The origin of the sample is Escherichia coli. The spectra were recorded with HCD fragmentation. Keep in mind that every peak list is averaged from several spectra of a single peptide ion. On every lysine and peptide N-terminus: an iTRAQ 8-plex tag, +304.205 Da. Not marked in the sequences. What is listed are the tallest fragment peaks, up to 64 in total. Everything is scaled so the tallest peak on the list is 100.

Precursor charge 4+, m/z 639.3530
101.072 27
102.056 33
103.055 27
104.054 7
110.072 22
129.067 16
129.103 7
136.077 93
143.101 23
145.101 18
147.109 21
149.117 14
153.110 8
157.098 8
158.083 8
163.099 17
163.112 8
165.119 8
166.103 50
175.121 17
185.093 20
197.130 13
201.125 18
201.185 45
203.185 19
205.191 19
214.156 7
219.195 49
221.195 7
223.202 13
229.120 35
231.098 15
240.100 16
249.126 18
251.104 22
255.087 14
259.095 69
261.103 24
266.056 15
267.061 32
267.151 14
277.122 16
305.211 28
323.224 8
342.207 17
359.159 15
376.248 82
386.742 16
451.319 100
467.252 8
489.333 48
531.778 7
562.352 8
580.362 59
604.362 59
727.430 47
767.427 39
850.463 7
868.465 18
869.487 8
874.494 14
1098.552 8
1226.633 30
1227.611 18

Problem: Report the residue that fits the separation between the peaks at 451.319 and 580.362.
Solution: The spacing of 129.043 matches glutamate (E), whose residue mass is 129.043.

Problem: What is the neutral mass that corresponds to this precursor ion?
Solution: Result 2553.383 Da; calc: (m/z − 1.00728) × 4.

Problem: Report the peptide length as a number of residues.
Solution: Peptide length = 16 residues.

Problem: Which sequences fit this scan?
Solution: ALN[Deamidated]YTTEQILDLFFEK [0.99]

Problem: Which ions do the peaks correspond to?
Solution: y(1) at 451.319; Y immonium at 136.077; b(1) at 376.248; b(3) at 604.362; y(2) at 580.362; b(2) at 489.333; y(3) at 727.430; b(4) at 767.427; E immonium at 102.056; b(8) at 1226.633; cleaved tag at 305.211; Q immonium at 101.072; b(5) at 868.465; internal-ILD at 342.207; internal-TEQ at 359.159; y(4) at 874.494; y(2)-H2O at 562.352; b(7) at 1098.552; b(5)-H2O at 850.463

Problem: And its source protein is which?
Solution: DNA-directed RNA polymerase subunit beta (rpoB, P0A8V2), residues 212 to 227.

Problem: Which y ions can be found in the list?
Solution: y1, y2, y3 and y4.

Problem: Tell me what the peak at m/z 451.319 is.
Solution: The ion observed at m/z 451.319 is y(1). It represents the last residue (K), charge 1+.